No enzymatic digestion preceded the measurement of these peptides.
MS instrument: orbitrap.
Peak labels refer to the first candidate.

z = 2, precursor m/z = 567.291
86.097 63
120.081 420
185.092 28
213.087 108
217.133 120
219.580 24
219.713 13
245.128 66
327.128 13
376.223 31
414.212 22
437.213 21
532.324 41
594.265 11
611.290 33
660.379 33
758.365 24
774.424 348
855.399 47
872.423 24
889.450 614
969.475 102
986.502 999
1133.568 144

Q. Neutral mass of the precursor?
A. By the relation M = (m/z − 1.00728) × 2, M is 1132.567 Da.

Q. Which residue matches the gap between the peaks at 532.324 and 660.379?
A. Delta = 128.055; match: glutamine (Q) (residue mass 128.059).

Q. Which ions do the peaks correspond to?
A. {"y3 +PFL": 376.22, "y4 +R": 532.32, "y5 +Q": 660.38, "y6 +N": 774.42, "y7 +D": 889.45, "y8 +P": 986.50, "b2 +FP": 245.13, "y7-17": 872.42, "y8-17": 969.48, "a2": 217.13, "precursor": 1133.57, "int. PD-28": 185.09, "int. PD": 213.09, "int. PDN": 327.13, "int. PDNQR": 611.29, "Imm-L/I": 86.10, "Imm-F": 120.08}

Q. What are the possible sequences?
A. FPDNQRPFL
Estimated confidence: 99%

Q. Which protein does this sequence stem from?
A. ETS translocation variant 5 (ETV5, P41161), residues 459 to 467.